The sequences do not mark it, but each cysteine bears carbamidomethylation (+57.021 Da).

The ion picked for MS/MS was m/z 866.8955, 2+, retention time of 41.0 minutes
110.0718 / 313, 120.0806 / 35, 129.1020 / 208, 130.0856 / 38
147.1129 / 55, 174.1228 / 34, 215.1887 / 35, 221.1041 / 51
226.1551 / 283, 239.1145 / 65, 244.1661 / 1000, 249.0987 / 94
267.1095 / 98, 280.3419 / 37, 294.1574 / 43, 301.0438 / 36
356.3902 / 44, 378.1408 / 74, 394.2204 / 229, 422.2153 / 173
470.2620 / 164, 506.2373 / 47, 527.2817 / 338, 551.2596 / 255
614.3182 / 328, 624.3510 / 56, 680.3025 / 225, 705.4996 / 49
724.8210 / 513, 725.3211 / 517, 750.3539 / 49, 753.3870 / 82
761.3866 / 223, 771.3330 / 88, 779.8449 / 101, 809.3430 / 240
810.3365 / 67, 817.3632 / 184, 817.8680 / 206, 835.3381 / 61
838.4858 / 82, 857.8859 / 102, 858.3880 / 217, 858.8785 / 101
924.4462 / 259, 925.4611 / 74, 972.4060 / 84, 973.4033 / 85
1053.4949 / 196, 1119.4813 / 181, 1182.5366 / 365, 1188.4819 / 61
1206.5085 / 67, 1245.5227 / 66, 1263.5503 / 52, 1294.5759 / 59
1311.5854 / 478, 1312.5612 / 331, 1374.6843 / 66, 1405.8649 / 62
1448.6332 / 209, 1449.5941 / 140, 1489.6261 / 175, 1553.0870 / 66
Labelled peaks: y1+ +K = 147.11 | y2+ +P = 244.17 | y4+ +PE = 470.26 | y5+ +G = 527.28 | y6+ +S = 614.32 | y7+ +F = 761.39 | y8+ +Y = 924.45 | y9+ +E = 1053.49 | y10+ +E = 1182.54 | y11+ +E = 1311.59 | y12+ +H = 1448.63 | y12++ = 724.82 | y14++ +GQ = 817.36 | b4+ = 422.22 | b5+ +E = 551.26 | b6+ +E = 680.30 | b7+ +E = 809.34 | b8+ +Y = 972.41 | b9+ +F = 1119.48 | b10+ +S = 1206.51 | b13+ +GPE = 1489.63 | y1-NH3+ = 130.09 | y2-H2O+ = 226.16 | y13-H2O++ = 779.84 | b11-H2O+ = 1245.52 | a2+ = 129.10 | a4+ = 394.22 | p-H2O++ = 857.89 | p-NH3++ = 858.39 | int HE-CO = 239.11 | int HE-H2O = 249.10 | int HE = 267.11 | immonium H = 110.07 | immonium F = 120.08 | y12++ 13C = 725.32 | y14++ 13C = 817.87 | b8+ 13C = 973.40
Peptide call: VGQHEEEYFSGPEPK
Chance of being right: 99%
Modifications: none
Formula: C77H109N19O27
Monoisotopic mass: 1731.7740 Da
Bond coverage: 12 of 14
Stretches of unproven order: G2-Q3, P12-E13

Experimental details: The sample analysed here came from Homo sapiens. Which fragmentation method? HCD.